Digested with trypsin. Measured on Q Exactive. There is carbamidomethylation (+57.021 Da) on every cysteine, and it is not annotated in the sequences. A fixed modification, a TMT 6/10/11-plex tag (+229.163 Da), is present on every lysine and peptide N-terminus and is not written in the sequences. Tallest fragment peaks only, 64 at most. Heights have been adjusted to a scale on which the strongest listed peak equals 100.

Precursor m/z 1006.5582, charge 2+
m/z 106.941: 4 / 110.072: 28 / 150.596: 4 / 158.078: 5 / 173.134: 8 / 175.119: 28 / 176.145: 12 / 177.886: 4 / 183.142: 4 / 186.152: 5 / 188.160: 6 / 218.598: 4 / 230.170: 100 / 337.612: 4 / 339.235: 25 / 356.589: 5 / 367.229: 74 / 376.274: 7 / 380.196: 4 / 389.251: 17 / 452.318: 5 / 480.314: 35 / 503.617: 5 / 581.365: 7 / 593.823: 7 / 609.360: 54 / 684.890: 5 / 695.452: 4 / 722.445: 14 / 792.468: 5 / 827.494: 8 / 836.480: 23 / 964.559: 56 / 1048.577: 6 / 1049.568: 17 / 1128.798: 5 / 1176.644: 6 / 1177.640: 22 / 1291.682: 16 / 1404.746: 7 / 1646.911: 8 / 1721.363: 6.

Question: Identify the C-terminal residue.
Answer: R = arginine.

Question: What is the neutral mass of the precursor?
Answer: 2011.102 Da, from (m/z − 1.00728) × 2.

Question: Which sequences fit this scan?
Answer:
1. HLEINPDHPIVETLR | secure, 99%

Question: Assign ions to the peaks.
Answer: 110.072 H immonium | 175.119 y1 | 230.170 whole tag | 339.235 a1 | 367.229 b1 | 389.251 y3 | 452.318 a2 | 480.314 b2 | 581.365 a3 | 609.360 b3 | 722.445 b4 | 827.494 y7 | 836.480 b5 | 964.559 y8 | 1048.577 b7 | 1176.644 y10

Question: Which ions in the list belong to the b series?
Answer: b1, b2, b3, b4, b5 and b7.

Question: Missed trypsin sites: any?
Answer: It has none.

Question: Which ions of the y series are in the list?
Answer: y1, y3, y7, y8 and y10.

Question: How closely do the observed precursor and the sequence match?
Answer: Calc. m/z 1006.5600, error -1.7 ppm.